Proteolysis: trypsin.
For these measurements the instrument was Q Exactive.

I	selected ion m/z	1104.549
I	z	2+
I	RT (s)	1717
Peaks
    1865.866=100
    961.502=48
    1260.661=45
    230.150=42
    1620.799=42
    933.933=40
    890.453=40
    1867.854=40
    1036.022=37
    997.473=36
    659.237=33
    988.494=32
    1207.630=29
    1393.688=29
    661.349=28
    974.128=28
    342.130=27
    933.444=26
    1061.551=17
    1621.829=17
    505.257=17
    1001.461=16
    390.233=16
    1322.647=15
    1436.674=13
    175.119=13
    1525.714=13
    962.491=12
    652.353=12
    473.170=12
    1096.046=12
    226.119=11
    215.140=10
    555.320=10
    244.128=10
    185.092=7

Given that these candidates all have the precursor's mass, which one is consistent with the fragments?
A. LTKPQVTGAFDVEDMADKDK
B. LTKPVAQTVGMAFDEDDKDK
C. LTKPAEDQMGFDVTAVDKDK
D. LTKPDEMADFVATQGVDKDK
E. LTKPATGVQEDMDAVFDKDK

Best fit: D
For the b and y ions, the match counts are 6 for A, 6 for B, 6 for C, 14 for D and 6 for E.

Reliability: 99%
Explained peaks: y17 1865.87 | y9 961.50 | int TK 230.15 | y8 890.45 | y18^2 997.47 | int PDEMAD 659.24 | y18-H2O^2 988.49 | y11 1207.63 | y13 1393.69 | y6 661.35 | int PDE 342.13 | y17^2 933.44 | y4 505.26 | b9 1001.46 | y3 390.23 | y12 1322.65 | int PDEM 473.17 | precursor-NH3^2 1096.05 | b2 215.14 | b5 555.32 | y2-H2O 244.13